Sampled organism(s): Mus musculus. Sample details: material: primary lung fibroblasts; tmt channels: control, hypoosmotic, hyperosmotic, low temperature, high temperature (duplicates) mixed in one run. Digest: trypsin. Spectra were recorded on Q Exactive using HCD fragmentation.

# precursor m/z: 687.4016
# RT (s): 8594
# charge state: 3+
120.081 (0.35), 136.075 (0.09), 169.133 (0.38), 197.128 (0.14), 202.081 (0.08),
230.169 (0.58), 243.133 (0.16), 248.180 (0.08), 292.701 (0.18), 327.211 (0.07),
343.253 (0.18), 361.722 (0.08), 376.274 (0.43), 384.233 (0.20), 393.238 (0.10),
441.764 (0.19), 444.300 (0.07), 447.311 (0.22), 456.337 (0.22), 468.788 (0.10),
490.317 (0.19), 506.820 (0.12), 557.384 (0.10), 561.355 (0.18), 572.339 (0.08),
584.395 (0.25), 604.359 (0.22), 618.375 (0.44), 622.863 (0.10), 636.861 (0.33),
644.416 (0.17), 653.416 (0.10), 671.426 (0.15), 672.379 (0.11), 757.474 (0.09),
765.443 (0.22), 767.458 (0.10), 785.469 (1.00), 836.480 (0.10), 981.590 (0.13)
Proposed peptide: (tmt)-DRLLLATMEALNGGK(tmt)
Confidence: probable
Mods: a TMT 6/10/11-plex tag on the N-terminus and a TMT 6/10/11-plex tag on K15; Monoisotopic mass: 2059.1865 Da; Matched intensity: 26%; From protein: Aldehyde dehydrogenase 1A1 (Aldh1a1, P24549); Residues: 99-113; Organism: Mus musculus; Precursor neutral mass: 2059.183 Da
Matched peaks: y1 376.274, y3 490.317, y4 604.359, b7 2+ 506.820, b8 2+ 572.339, b9 2+ 636.861, b10 2+ 672.379, intact tag 230.169
Further peaks fit a co-eluting peptide: (tmt)-LLQSNPVLEAFGNAK(tmt) [z=3] - y2 447.311, b2 456.337, y3 561.355, b3 584.395, y4 618.375, b4 671.426, y5 765.443, b5 785.469, y6 836.480, b7 981.590